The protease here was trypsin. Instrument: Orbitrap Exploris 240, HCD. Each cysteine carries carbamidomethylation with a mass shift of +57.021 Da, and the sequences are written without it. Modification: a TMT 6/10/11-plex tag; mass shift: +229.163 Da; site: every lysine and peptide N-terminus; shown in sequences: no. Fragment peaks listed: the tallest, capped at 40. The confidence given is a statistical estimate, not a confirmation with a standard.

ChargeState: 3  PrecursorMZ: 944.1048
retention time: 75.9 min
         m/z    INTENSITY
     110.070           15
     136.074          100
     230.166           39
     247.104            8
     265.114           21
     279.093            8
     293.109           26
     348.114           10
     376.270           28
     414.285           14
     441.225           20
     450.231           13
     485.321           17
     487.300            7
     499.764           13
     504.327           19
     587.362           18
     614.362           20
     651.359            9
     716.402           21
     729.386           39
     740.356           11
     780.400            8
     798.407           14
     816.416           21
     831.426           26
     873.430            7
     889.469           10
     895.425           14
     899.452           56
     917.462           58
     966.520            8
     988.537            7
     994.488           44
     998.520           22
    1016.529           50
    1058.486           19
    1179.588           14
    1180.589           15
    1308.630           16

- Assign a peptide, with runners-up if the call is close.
  ALAEDSTVYEYDSVYDEM[Oxidation]QK
Chance of being right: 0.99

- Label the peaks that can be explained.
  376.270 [y1] | 504.327 [y2] | 651.359 [y3] | 780.400 [y4] | 895.425 [y5] | 1058.486 [y6] | 414.285 [b2] | 485.321 [b3] | 614.362 [b4] | 729.386 [b5] | 816.416 [b6] | 917.462 [b7] | 1016.529 [b8] | 1179.588 [b9] | 1308.630 [b10] | 487.300 [y2-NH3] | 587.362 [y3-CH4SO] | 716.402 [y4-CH4SO] | 831.426 [y5-CH4SO] | 994.488 [y6-CH4SO] | 1180.589 [y8-CH4SO] | 798.407 [b6-H2O] | 899.452 [b7-H2O] | 998.520 [b8-H2O] | 889.469 [a7] | 988.537 [a8] | 265.114 [internal-YE-CO] | 279.093 [internal-YD] | 293.109 [internal-YE] | 136.074 [imm(Y)] | 230.166 [cleaved tag]

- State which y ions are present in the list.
  y1, y2, y3, y4, y5 and y6.

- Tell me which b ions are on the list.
  b2, b3, b4, b5, b6, b7, b8, b9 and b10.